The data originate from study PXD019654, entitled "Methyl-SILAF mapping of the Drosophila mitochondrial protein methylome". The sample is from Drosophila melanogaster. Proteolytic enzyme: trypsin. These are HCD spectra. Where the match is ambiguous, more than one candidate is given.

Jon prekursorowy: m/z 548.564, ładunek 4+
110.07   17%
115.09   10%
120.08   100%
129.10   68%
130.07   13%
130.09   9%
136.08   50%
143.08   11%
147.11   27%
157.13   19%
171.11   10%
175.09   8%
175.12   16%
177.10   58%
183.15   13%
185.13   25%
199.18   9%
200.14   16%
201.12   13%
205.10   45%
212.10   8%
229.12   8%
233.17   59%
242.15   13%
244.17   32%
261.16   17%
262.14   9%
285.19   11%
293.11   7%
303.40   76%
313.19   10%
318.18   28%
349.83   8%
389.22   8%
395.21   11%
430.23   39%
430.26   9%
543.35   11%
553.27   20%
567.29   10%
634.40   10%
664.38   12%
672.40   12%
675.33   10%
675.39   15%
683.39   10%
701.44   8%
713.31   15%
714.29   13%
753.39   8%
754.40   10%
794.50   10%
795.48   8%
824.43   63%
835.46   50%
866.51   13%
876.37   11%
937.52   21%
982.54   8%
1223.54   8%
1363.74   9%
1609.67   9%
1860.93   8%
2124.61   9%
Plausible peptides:
* GFLAAGLAKPNTLIASVHPADK	firm, 99%
Monoisotopic mass: 2190.2161 Da | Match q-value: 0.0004 | From protein: Pyrroline-5-carboxylate reductase (P5cr-2, Q9VEJ3) | Protein positions: 22-43 | Protein's organism: Drosophila melanogaster | Measured neutral mass: 2190.227 Da
Annotation: 147.11 [y1], 262.14 [y2], 430.23 [y4], 567.29 [y5], 753.39 [y7], 824.43 [y8], 937.52 [y9], 205.10 [b2], 318.18 [b3], 389.22 [b4], 129.10 [y1-18], 130.09 [y1-17], 683.39 [b8-18], 177.10 [a2], 242.15 [internal AGL], 313.19 [internal LAAG], 395.21 [internal ASVH], 110.07 [immonium H], 120.08 [immonium F]